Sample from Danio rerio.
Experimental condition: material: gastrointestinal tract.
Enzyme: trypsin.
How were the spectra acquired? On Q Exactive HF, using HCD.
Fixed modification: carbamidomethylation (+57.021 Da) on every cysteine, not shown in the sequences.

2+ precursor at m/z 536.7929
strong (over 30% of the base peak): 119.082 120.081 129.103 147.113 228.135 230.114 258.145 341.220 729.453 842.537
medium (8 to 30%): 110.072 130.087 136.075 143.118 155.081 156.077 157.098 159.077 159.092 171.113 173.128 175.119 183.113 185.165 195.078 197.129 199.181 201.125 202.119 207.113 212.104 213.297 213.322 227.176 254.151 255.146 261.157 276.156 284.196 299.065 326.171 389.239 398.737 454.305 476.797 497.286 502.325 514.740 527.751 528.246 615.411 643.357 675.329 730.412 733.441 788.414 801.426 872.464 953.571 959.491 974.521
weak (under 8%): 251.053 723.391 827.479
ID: LSAASFQIVH 90%
Theoretical neutral mass: 1071.5713 Da
Precursor mass error: -0.0 ppm
Bond coverage: 6 of 9
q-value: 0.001
Taxon: Danio rerio
Measured neutral mass: 1071.571 Da
Peptide ends: one end was not made by the enzyme
Order not shown by the fragments: A4-S5, F6-I8
Peak identities:
156.08,y1
255.15,y2
643.36,y5
801.43,y7
872.46,y8
959.49,y9
201.13,b2
183.11,b2-H2O
254.15,b3-H2O
173.13,a2
110.07,imm(H)
120.08,imm(F)